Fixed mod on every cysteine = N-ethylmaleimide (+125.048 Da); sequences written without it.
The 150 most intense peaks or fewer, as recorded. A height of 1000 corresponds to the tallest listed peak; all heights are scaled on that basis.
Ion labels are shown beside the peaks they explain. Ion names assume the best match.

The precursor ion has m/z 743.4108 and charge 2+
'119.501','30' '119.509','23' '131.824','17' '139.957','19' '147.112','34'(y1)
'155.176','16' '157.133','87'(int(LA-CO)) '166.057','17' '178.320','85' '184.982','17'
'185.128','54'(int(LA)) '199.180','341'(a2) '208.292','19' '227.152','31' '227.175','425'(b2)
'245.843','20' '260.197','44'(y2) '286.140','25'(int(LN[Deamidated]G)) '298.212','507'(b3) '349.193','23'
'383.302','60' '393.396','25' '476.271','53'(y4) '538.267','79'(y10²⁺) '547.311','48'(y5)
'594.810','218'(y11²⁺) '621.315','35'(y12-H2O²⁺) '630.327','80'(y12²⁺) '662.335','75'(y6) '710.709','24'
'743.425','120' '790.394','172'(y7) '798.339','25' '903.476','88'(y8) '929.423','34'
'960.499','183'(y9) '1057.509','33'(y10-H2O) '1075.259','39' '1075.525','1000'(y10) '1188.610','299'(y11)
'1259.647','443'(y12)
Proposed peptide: LLALN[Deamidated]GIQDASEIK
Probability correct: 99%
Runners-up: none
Mods: deamidation on N5
Elemental formula: C65H112N16O23
Monoisotopic mass: 1484.8086 Da
Precursor error: -1.1 ppm
Explained intensity: 87%
Bonds covered: 11 of 13
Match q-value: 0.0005
Observed mass: 1484.807 Da

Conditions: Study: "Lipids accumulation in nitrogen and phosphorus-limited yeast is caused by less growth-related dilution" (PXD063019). Species listed for the study: Yarrowia lipolytica and Rhodotorula toruloides. The protein sample was treated with trypsin for digestion. Fragmentation mode: HCD.